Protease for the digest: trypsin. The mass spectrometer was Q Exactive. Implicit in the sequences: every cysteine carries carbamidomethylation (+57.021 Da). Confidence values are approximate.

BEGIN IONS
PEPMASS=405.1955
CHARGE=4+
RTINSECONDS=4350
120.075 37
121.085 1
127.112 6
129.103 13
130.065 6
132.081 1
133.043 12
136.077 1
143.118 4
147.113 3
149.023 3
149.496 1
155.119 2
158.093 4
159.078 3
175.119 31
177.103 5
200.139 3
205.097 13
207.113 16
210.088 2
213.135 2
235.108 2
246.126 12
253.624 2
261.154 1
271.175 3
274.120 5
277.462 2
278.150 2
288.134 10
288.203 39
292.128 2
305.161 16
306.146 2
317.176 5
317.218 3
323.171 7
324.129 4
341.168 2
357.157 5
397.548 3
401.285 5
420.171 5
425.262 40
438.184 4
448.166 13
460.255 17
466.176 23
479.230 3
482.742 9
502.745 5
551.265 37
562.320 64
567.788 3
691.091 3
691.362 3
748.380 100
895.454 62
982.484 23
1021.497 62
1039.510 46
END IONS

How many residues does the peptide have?
A total of 14 residues.

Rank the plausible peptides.
FGTCIGSFGEHHLR
Est. probability: 99%

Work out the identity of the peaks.
mz,ion
133.043,imm. C(cam)
158.093,y_1-NH3
159.078,internal GT
175.119,y_1
177.103,a_2
205.097,b_2
207.113,internal SF-CO
213.135,y_3 2+
235.108,internal SF
246.126,internal CI-CO
271.175,y_2-NH3
274.120,internal CI
278.150,a_3
288.134,b_3-H2O
288.203,y_2
292.128,internal GSF
306.146,b_3
324.129,internal GEH
425.262,y_3
438.184,a_4
448.166,b_4-H2O
466.176,b_4
482.742,y_8-H2O 2+
562.320,y_4
567.788,y_10-H2O 2+
691.362,y_5
748.380,y_6
895.454,y_7
982.484,y_8
1021.497,y_9-H2O
1039.510,y_9

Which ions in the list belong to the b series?
b2, b3 and b4.